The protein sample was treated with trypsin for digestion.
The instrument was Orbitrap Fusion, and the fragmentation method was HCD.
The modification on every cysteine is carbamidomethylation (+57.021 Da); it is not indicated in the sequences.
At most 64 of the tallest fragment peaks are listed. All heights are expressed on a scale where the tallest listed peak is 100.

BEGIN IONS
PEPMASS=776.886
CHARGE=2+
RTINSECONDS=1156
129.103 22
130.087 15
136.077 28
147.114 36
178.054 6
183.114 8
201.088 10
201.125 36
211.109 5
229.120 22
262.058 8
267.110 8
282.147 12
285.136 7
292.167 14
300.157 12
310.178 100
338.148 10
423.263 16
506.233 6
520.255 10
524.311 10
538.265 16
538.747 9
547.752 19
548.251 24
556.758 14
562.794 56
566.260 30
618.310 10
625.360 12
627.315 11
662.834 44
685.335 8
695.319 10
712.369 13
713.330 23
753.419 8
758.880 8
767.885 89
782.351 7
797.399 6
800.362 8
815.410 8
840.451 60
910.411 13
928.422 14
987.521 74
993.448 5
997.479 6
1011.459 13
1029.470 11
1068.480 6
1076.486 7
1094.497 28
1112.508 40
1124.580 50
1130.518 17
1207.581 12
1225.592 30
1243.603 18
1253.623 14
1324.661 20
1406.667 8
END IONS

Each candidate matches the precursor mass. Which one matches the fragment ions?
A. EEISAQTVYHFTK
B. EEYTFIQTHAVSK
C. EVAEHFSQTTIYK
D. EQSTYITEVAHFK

EVAEHFSQTTIYK, labeled C. Matched b and y ion counts: 3 for A, 3 for B, 25 for C and 3 for D.

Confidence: 0.99
Assignments: y1 at 147.114, y2 at 310.178, y3 at 423.263, y4 at 524.311, y5 at 625.360, y6 at 753.419, y7 at 840.451, y8 at 987.521, y9 at 1124.580, y9++ at 562.794, y10 at 1253.623, y10++ at 627.315, y11 at 1324.661, y11++ at 662.834, y12++ at 712.369, b2 at 229.120, b3 at 300.157, b5 at 566.260, b6 at 713.330, b7 at 800.362, b8 at 928.422, b9 at 1029.470, b10 at 1130.518, b11 at 1243.603, b12 at 1406.667, y1-H2O at 129.103, y1-NH3 at 130.087, y2-H2O at 292.167, y10-H2O++ at 618.310, b2-H2O at 211.109, b3-H2O at 282.147, b5-H2O at 548.251, b6-H2O at 695.319, b7-H2O at 782.351, b8-H2O at 910.411, b9-H2O at 1011.459, b9-H2O++ at 506.233, b10-H2O at 1112.508, b10-H2O++ at 556.758, b11-H2O at 1225.592, a2 at 201.125, a5 at 538.265, a6 at 685.335, parent-H2O++ at 767.885, internal AE at 201.088, internal EH at 267.110, internal HF at 285.136, internal AEH at 338.148, Imm-Y at 136.077